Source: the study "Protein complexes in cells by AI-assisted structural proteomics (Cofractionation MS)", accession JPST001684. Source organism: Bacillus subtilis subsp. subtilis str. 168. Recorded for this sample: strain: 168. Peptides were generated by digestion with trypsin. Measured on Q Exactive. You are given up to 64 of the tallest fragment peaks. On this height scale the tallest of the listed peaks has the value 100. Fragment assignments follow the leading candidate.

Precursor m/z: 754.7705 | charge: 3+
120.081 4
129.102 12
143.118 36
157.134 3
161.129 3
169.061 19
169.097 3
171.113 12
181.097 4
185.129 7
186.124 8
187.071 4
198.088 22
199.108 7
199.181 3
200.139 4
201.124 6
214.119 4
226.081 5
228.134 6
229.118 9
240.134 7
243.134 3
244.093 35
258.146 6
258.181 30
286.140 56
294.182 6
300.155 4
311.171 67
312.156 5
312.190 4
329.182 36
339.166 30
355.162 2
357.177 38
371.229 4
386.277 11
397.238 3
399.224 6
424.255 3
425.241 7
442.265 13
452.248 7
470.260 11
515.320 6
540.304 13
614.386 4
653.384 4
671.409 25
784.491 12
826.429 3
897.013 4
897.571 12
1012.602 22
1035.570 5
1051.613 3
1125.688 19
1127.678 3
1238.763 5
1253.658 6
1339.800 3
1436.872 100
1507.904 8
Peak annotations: none
Putative peptide: none found
Precursor neutral mass: 2261.290 Da